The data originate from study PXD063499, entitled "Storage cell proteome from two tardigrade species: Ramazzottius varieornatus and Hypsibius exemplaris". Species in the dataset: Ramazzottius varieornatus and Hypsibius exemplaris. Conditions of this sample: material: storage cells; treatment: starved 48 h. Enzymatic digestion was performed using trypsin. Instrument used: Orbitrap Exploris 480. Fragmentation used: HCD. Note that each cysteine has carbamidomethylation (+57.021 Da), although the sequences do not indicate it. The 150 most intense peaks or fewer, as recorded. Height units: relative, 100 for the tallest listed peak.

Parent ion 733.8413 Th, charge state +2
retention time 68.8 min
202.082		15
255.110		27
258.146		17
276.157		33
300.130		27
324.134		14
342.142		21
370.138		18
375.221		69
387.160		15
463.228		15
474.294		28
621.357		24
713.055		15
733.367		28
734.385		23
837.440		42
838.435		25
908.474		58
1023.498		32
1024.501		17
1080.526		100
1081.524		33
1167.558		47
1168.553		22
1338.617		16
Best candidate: AGGNSGDASEFVVEK, probability 99%
Mods: none
Elemental formula: C61H95N17O25
Calculated monoisotopic mass: 1465.6685 Da
Cleavages seen: 10 of 14
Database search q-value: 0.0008
Protein: Cystatin domain-containing protein (RvY_11235-1, A0A1D1VFF2)
Protein's organism: Ramazzottius varieornatus
Observed mass: 1465.668 Da
Peptide ends: one end was not made by the enzyme
Residues whose order the peaks leave open: A1-G2, G3-N4, S9-E10, E14-K15
Annotation: 202.082 internal NS | 258.146 y2-H2O | 276.157 y2 | 300.130 b4 | 370.138 b5-NH3 | 375.221 y3 | 387.160 b5 | 474.294 y4 | 621.357 y5 | 837.440 y7 | 908.474 y8 | 1023.498 y9 | 1024.501 y9 iso1 | 1080.526 y10 | 1081.524 y10 iso1 | 1167.558 y11 | 1168.553 y11 iso1 | 1338.617 y13